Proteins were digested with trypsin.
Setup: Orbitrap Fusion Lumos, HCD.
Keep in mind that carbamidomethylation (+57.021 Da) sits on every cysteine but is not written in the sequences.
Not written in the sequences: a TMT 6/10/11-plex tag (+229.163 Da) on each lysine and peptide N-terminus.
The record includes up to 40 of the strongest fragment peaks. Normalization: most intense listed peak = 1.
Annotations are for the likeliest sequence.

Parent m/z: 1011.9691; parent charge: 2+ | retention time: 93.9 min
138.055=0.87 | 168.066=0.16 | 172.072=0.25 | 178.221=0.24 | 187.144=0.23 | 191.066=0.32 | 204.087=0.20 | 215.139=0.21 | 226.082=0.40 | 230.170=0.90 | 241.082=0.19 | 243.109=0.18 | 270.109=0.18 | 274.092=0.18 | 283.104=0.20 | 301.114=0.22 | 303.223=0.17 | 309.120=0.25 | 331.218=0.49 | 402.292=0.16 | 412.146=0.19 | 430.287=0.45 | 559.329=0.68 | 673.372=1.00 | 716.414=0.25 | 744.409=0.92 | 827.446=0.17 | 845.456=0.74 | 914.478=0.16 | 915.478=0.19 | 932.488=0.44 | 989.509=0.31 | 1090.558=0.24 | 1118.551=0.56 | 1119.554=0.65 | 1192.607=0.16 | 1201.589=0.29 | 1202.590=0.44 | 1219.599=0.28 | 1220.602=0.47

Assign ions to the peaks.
{"y2": 191.066, "b1": 331.218, "b2": 430.287, "b3": 559.329, "b4": 673.372, "b5": 744.409, "b6": 845.456, "b7": 932.488, "b8": 989.509, "b9": 1118.551, "b10": 1219.599, "y4-H2O": 301.114, "b6-H2O": 827.446, "b7-H2O": 914.478, "b10-H2O": 1201.589, "a1": 303.223, "a2": 402.292, "a5": 716.414, "a9": 1090.558, "internal NG": 172.072, "internal TL-CO": 187.144, "internal TL": 215.139, "internal NGA": 243.109, "whole tag": 230.170, "b7-H2O M+1": 915.478, "b9 M+1": 1119.554}

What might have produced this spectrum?
#1 TVENATSGETLEENGAGD (0.99)

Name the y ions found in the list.
y2.

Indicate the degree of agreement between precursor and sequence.
By calculation the m/z is 1011.9687, which means an error of +0.4 ppm.